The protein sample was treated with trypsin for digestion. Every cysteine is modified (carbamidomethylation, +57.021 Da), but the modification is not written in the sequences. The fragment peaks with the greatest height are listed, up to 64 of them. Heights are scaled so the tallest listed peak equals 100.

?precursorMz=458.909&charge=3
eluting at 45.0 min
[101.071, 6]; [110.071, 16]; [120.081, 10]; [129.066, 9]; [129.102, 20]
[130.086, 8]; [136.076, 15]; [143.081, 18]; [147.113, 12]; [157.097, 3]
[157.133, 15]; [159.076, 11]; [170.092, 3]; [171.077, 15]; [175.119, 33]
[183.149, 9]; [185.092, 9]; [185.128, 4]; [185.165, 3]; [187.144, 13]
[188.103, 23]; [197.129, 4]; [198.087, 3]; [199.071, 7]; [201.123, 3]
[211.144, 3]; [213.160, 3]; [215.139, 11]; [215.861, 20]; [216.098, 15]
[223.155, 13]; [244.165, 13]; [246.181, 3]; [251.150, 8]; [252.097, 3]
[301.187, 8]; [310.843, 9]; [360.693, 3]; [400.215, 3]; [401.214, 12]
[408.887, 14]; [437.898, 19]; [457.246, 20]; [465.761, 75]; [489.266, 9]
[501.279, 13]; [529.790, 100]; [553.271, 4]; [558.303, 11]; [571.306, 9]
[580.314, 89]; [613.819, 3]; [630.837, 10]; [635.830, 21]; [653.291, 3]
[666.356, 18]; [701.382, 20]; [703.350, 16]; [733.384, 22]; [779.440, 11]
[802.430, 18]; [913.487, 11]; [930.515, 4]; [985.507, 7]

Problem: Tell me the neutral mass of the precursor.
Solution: Take the m/z, subtract 1.00728, multiply what remains by 3, and you get 1373.705 Da.

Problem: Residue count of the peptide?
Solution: 12 residues in total.

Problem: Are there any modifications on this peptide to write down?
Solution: No modifications to list.

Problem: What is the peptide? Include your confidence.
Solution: NTTGAPIYRPER - almost certain

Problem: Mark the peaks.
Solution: 175.12 (y1) | 401.21 (y3) | 360.69 (y5++) | 930.52 (y7) | 465.76 (y7++) | 501.28 (y8++) | 529.79 (y9++) | 580.31 (y10++) | 630.84 (y11++) | 216.10 (b2) | 703.35 (y5-NH3) | 913.49 (y7-NH3) | 457.25 (y7-NH3++) | 571.31 (y10-H2O++) | 198.09 (b2-H2O) | 199.07 (b2-NH3) | 188.10 (a2) | 101.07 (GA-CO internal) | 129.07 (GA internal) | 159.08 (TG internal) | 183.15 (PI-CO internal) | 211.14 (PI internal) | 136.08 (immonium Y)

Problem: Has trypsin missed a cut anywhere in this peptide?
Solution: Zero.

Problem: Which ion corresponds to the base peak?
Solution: mz=529.790; ion=y9++; description=the last 9 residues (GAPIYRPER), charge 2+

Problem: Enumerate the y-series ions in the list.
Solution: y1, y3, y5, y7, y8, y9, y10 and y11.